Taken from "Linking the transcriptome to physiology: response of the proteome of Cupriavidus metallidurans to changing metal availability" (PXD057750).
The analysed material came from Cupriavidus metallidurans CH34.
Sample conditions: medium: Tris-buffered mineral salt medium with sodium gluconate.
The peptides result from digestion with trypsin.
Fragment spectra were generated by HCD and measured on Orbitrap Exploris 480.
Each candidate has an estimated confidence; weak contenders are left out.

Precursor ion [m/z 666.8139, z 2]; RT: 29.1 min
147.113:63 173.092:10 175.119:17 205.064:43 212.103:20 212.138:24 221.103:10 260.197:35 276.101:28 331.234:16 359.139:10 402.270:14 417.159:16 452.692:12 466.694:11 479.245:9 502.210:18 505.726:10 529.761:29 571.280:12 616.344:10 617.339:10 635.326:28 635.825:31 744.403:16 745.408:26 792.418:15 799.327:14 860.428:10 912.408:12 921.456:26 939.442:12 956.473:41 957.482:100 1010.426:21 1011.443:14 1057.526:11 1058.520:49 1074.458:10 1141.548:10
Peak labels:
- y1, 175.119
- y6, 616.344
- y7, 744.403
- y9, 956.473
- y10, 1057.526
- b2, 205.064
- b3, 276.101
- b3-CH4SO, 212.103
- b4-H2O, 359.139
Peptide call: M[+15.9949]GATPDQAGEAIR
Match confidence: 99%
Formula: C53H89N17O21S
Error: -0.5 ppm
Bond coverage: 6 of 12
Protein's organism: Cupriavidus metallidurans
Measured neutral mass: 1331.613 Da